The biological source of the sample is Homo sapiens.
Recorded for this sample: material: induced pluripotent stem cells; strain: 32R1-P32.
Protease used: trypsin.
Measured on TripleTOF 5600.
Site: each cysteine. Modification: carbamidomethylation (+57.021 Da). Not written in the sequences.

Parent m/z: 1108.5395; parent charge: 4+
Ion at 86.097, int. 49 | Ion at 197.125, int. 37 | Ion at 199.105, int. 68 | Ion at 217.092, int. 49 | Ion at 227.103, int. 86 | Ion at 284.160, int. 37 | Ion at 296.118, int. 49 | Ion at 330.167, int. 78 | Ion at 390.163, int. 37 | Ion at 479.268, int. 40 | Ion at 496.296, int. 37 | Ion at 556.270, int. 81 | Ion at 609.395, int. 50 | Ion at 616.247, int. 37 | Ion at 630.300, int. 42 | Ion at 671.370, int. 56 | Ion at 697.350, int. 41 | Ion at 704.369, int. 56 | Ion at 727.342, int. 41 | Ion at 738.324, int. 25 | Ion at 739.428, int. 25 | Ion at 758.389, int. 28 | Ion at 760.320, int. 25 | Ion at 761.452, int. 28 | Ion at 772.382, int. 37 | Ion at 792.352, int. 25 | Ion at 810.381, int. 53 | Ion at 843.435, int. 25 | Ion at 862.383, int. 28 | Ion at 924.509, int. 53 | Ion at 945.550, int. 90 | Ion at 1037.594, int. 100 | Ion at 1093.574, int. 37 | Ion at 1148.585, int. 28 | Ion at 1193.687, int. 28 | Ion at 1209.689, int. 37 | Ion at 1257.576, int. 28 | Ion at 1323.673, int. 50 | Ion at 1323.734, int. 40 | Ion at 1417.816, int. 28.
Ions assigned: 86.097 = imm. L/I | 330.167 = b3 | 479.268 = y4-NH3 | 496.296 = y4 | 609.395 = y5 | 671.370 = b6 | 758.389 = b7 | 772.382 = y19+++ | 924.509 = y7 | 1037.594 = y8 | 1209.689 = y10 | 1323.734 = y11
Best match: TDLLLDSESQGSGVFLPELDEPEYCNAQNTALWELHALR
Posterior probability: 60%
Observed mass: 4430.129 Da